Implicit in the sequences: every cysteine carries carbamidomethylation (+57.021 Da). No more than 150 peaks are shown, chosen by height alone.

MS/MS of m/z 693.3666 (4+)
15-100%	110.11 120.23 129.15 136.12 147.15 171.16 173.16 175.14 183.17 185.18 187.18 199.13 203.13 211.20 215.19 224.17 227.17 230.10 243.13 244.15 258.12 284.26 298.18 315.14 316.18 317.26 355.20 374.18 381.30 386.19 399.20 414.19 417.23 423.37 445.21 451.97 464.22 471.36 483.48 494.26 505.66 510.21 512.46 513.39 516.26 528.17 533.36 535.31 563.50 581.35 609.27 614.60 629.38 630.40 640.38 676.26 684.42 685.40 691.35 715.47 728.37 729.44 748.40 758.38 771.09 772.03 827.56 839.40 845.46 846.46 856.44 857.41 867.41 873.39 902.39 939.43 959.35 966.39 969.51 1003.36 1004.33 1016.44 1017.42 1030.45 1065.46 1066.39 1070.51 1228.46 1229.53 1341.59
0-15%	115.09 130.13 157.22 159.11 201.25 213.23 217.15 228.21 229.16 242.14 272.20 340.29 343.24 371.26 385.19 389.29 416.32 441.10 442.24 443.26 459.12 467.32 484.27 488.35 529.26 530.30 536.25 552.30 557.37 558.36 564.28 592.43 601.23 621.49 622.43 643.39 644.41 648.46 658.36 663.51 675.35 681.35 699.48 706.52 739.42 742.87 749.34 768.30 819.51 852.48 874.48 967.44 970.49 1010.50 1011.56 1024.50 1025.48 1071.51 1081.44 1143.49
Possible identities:
  VVDASHPLFVYLPCGVGGGPGGVAFGLK, very high, 99%
Modified residues: only the fixed ones
Chemical formula: C129H196N32O34S
Mass error: +2.2 ppm
Matched intensity: 26%
Measured neutral mass: 2769.437 Da
Stretches of unproven order: D3-A4, S5-H6, P7-F9, Y11-L12, P13-V16, G22-V23, G26-L27
Matched peaks: 147.15 is y1, 317.26 is y3, 464.22 is y4, 535.31 is y5, 691.35 is y7, 748.40 is y8, 845.46 is y9, 423.37 is y9++, 902.39 is y10, 1016.44 is y12, 715.47 is y16++, 199.13 is b2, 385.19 is b4, 609.27 is b6, 966.39 is b9, 1065.46 is b10, 533.36 is b10++, 242.14 is y2-H2O, 243.13 is y2-NH3, 171.16 is a2, 110.11 is imm. H, 120.23 is imm. F, 136.12 is imm. Y, 536.25 is y5 M+1, 749.34 is y8 M+1, 846.46 is y9 M+1, 967.44 is b9 M+1, 1017.42 is y12 M+1, 1066.39 is b10 M+1

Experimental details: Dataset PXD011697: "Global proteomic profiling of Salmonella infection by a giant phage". Source species: Salmonella phage SPN3US. Recorded for this sample: material: cells; medium: M9CA medium with glucose. Digestion was done with trypsin. Instrument for these spectra: Orbitrap Fusion Lumos. Low-resolution MS/MS; allow 0.5 m/z on fragment masses.